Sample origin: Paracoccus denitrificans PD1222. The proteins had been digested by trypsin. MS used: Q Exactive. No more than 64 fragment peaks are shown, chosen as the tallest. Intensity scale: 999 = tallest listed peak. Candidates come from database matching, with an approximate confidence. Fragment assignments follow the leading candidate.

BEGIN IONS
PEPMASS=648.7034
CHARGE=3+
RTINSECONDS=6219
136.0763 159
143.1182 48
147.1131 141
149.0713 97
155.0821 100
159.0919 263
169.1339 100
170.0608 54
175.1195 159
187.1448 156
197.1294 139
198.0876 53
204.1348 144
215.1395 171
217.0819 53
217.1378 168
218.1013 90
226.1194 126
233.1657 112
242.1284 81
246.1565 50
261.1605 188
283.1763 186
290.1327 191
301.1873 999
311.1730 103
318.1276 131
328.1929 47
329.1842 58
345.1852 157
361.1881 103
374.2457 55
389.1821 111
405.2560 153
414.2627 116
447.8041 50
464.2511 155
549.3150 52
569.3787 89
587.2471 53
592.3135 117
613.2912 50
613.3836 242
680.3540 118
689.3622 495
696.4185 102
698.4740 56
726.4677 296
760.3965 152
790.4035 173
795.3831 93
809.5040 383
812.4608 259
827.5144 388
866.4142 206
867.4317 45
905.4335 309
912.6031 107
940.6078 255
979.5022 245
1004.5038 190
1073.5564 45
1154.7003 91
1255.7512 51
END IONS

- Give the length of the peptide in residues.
  The peptide is 18 residues long.

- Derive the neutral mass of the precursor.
  Take the m/z, subtract 1.00728, multiply what remains by 3, and you get 1943.088 Da.

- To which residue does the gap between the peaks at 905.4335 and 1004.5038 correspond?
  The spacing of 99.0703 matches valine (V), whose residue mass is 99.0684.

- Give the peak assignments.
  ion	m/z
y1	147.1131
y2	204.1348
y3	301.1873
y4	464.2511
y6	592.3135
y7	689.3622
y7++	345.1852
y8	790.4035
y9	905.4335
y10	1004.5038
b5	613.3836
b6	726.4677
b7	827.5144
b7++	414.2627
b8	940.6078
b10	1154.7003
b11	1255.7512
y3-H2O	283.1763
y16-NH3++	812.4608
b7-H2O	809.5040
b7-H2O++	405.2560
a6	698.4740
a8	912.6031
internal-PG	155.0821
internal-PV-CO	169.1339
internal-IT-CO	187.1448
internal-PV	197.1294
internal-IT	215.1395
internal-DT	217.0819
internal-PGA	226.1194
internal-PGAY	389.1821
Imm-Y	136.0763

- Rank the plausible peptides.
  FRLPVITLVDTPGAYPGK (almost certain)